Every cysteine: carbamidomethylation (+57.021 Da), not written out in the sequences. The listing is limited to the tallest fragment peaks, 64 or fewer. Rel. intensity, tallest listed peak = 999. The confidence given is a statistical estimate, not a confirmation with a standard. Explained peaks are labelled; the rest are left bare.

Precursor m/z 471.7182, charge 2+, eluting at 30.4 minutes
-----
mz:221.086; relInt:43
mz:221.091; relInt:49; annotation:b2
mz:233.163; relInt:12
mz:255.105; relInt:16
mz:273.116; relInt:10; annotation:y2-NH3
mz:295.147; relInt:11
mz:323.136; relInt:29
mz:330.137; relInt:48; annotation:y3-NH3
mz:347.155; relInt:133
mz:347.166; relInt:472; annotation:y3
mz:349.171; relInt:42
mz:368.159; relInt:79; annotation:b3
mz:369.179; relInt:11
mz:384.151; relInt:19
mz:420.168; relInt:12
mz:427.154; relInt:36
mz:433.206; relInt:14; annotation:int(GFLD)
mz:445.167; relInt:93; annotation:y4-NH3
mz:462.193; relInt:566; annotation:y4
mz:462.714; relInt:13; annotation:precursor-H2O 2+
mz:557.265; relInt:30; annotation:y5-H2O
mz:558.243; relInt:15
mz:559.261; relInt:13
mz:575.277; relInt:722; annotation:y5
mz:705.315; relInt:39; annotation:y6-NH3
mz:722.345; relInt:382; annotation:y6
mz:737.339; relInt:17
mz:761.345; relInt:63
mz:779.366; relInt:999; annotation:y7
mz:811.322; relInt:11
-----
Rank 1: YGFLDGDR, probability 99%
Modified residues: none; Theoretical neutral mass: 941.4243 Da; Mass error: -2.6 ppm; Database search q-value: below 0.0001; From protein: Acylamino-acid-releasing enzyme (CCNA_02065, A0A0H3C9P9); Residues: 543-550; Taxon: Caulobacter vibrioides; Neutral mass: 941.422 Da

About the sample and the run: The material is from Caulobacter vibrioides NA1000. The peptides come from proteins digested with trypsin. Instrument | timsTOF Pro.